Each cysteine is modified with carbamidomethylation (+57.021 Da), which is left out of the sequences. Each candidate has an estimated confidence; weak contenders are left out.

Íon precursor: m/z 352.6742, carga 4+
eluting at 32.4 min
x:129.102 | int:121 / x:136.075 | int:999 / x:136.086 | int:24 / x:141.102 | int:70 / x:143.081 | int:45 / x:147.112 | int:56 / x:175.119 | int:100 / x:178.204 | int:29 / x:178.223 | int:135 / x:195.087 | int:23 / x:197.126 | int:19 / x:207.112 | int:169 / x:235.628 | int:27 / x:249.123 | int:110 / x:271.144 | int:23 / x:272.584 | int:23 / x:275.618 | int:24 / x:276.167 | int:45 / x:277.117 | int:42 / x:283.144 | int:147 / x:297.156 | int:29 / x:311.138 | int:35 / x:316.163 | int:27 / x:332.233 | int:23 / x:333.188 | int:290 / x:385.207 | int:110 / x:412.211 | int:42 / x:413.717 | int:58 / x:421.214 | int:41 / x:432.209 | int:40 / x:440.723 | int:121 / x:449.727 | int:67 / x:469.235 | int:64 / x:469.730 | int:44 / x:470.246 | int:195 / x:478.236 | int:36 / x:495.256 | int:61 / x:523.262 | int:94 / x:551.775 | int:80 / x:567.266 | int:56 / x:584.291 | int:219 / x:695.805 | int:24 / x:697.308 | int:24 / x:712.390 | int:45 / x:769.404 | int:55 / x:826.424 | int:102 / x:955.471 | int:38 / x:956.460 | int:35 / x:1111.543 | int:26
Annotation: immonium Y at 136.08; b2 at 143.08; y1 at 175.12; internal HG at 195.09; y4²⁺ at 235.63; internal FE-CO at 249.12; y2 at 276.17; internal FE at 277.12; internal YF-CO at 283.14; internal YF at 311.14; y3-NH3 at 316.16; y3 at 333.19; y6²⁺ at 413.72; y7-H2O²⁺ at 469.24; y4 at 470.25; y7²⁺ at 478.24; y8²⁺ at 551.78; y5-NH3 at 567.27; y5 at 584.29; y6 at 826.42; y7 at 955.47
Candidates:
1) AAYFEK[GG]NHGTR (0.99)
PTMs: a diglycine remnant of ubiquitin on K6
Formula: C61H90N20O19
Matched intensity: 64%
Observed mass: 1406.668 Da
Order not shown by the fragments: none

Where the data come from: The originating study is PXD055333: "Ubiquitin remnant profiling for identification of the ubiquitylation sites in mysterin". The sample was obtained from Homo sapiens. The sample: strain: HEK293T; material: cells; genotype: mysterin RING finger mutant (H4014N) overexpression; extract: K-ε-GG ubiquitin remnant peptide enrichment. The protease here was trypsin. Data were collected with HCD fragmentation on Orbitrap Fusion Lumos.